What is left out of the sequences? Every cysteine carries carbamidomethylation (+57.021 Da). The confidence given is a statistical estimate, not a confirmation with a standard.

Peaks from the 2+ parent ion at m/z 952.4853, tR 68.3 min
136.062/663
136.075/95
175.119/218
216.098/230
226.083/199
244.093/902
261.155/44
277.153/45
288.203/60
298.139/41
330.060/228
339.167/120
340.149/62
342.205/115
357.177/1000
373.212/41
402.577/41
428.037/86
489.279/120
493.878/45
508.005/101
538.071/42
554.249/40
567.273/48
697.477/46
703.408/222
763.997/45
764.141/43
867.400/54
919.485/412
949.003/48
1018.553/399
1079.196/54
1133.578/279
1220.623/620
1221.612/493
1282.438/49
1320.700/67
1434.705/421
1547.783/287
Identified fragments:
mz,ion
175.119,y1+
216.098,a2+
226.083,b2-H2O+
244.093,b2+
288.203,y2+
339.167,b3-H2O+
340.149,b3-NH3+
342.205,internal LLD
357.177,b3+
489.279,y4+
567.273,b5-H2O+
703.408,y6+
919.485,y8+
1018.553,y9+
1133.578,y10+
1220.623,y11+
1434.705,y13+
1547.783,y14+
Assignment: NELLDVSDVSETINSIR
Posterior probability: 99%
Monoisotopic mass: 1902.9535 Da
Error: +1.4 ppm
Share of listed intensity explained: 70%
Backbone bonds with an ion: 11 of 16
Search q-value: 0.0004
Order not fixed by the main ion series: N1-E2, D5-V6, S10-E11, T12-I13, N14-S15

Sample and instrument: enzyme=trypsin.